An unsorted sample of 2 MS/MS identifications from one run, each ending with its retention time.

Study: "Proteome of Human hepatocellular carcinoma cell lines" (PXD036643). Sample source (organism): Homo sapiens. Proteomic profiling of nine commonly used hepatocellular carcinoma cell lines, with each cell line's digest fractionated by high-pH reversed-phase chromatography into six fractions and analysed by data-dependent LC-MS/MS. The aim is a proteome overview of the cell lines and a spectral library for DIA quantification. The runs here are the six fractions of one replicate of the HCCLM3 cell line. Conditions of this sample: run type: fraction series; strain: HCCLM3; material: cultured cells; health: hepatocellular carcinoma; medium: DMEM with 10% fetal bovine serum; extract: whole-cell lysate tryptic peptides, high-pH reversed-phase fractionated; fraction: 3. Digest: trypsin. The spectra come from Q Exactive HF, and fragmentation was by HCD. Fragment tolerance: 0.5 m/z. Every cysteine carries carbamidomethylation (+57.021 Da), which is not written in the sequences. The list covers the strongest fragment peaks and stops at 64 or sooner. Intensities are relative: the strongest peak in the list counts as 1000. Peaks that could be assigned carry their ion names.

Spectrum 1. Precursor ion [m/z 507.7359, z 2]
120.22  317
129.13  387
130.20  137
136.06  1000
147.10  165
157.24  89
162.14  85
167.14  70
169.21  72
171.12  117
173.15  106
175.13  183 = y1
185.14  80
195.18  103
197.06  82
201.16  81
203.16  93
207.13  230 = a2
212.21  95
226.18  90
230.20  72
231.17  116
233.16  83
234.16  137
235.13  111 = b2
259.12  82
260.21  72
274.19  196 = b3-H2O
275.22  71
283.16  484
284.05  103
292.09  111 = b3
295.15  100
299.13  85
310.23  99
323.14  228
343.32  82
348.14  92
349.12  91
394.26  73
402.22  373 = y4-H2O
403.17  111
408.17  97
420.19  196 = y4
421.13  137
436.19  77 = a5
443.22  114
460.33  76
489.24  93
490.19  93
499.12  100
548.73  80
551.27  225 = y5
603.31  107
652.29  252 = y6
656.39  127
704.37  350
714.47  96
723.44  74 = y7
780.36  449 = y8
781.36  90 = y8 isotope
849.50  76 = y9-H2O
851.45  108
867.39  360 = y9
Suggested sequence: FSGATMASSR - high, 99%
RT: 22.1 min

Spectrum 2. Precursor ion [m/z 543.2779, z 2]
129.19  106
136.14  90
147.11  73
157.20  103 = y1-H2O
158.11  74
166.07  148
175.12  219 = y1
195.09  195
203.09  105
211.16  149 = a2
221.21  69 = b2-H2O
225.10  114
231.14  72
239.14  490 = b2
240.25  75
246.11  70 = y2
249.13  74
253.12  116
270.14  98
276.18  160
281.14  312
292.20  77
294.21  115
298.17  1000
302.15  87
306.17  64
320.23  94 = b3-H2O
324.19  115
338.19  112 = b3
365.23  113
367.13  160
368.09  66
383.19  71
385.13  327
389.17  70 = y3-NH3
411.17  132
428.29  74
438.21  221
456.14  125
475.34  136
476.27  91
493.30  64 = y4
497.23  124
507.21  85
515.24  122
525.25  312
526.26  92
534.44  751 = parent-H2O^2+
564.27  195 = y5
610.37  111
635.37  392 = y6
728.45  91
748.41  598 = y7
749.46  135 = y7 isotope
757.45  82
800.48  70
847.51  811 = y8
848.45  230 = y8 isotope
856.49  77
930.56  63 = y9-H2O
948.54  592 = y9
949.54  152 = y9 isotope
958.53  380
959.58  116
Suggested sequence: HTVLAASCAR - high, 99%
RT: 15.2 min